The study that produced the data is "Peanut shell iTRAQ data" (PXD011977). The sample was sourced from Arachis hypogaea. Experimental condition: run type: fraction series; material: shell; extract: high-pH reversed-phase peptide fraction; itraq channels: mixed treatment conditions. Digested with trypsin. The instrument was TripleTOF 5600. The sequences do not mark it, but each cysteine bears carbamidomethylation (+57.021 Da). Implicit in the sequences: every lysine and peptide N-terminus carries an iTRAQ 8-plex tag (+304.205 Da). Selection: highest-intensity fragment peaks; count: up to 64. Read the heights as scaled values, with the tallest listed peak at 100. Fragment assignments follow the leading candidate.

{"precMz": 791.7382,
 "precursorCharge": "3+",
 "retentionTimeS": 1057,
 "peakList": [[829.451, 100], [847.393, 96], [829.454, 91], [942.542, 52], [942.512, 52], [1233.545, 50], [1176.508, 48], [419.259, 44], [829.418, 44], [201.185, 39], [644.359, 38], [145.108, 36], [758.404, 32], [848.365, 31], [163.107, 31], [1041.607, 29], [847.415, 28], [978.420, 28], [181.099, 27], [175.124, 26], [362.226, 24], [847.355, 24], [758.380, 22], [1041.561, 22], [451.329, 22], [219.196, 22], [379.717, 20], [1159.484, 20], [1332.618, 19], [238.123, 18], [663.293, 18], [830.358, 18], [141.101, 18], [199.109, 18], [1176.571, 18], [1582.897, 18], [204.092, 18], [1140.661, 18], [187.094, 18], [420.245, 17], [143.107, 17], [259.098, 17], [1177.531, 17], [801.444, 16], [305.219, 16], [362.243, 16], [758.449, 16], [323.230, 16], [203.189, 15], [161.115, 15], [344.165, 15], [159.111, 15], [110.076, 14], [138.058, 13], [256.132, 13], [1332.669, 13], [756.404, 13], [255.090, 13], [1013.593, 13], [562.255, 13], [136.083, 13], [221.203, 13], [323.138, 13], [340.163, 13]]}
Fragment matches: 362.226 -> b1 | 419.259 -> b2 | 562.255 -> y5 | 644.359 -> b4 | 663.293 -> y6 | 758.404 -> b5 | 801.444 -> a6 | 829.451 -> b6 | 830.358 -> y8-NH3 | 847.393 -> y8 | 942.542 -> b7 | 978.420 -> y9 | 1013.593 -> a8 | 1041.607 -> b8 | 1140.661 -> b9 | 1159.484 -> y11-NH3 | 1176.508 -> y11 | 1233.545 -> y12 | 1332.618 -> y13
Rank 1: GGPQNALVVGPTMPSTASNDR
Reliability: 0.99
PTMs: only the fixed ones | Precursor mass error: -5.6 ppm | Order not shown by the fragments: P3-Q4, P11-T12, P14-S15, A17-R21